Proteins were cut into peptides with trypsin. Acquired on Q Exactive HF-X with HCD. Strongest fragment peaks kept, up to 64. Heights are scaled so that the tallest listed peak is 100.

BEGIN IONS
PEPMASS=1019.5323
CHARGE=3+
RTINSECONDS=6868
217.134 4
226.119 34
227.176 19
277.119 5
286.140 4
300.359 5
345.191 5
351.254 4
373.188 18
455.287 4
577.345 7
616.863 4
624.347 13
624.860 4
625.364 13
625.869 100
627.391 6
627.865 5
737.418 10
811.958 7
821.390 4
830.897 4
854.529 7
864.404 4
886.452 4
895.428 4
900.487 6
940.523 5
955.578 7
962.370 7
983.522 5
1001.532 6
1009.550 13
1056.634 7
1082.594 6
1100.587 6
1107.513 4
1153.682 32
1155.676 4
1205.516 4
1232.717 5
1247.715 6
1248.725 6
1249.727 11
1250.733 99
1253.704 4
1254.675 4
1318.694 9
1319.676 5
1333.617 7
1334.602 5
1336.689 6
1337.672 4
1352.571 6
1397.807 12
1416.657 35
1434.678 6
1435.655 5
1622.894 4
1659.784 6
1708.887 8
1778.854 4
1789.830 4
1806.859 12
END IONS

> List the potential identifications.
LLLDGPPPHS(ph)PETPQFPPTTGAVLYTVK(+4)
Confidence in the match: 99%

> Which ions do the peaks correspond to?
[(226.119, "PQ internal"), (227.176, "b2"), (286.140, "LDG internal"), (351.254, "y3"), (373.188, "PQF internal"), (455.287, "b4"), (577.345, "y11²⁺"), (616.863, "y12-H2O²⁺"), (625.869, "y12²⁺"), (627.391, "y5"), (811.958, "y15²⁺"), (821.390, "b15-H2O²⁺"), (854.529, "y8"), (895.428, "b16-NH3²⁺"), (940.523, "b9"), (955.578, "y9"), (1009.550, "b10-H3PO4"), (1056.634, "y10"), (1107.513, "b10"), (1153.682, "y11"), (1232.717, "y12-H2O"), (1250.733, "y12"), (1333.617, "b12"), (1336.689, "b13-H3PO4"), (1397.807, "y13"), (1416.657, "b13-H2O"), (1434.678, "b13"), (1622.894, "y15"), (1659.784, "b15"), (1708.887, "b16-H3PO4"), (1778.854, "a16"), (1789.830, "b16-NH3"), (1806.859, "b16")]

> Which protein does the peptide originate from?
GON-4-like protein (GON4L, Q3T8J9), residues 1968 to 1995.

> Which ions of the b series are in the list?
b2, b4, b9, b10, b12, b13, b15 and b16.

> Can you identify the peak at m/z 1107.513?
At m/z 1107.513: b10, corresponding to the first 10 residues (LLLDGPPPHS), charge 1+.

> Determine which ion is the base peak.
The ion y12²⁺ gives the peak at m/z 625.869; it corresponds to the last 12 residues (PPTTGAVLYTVK), charge 2+.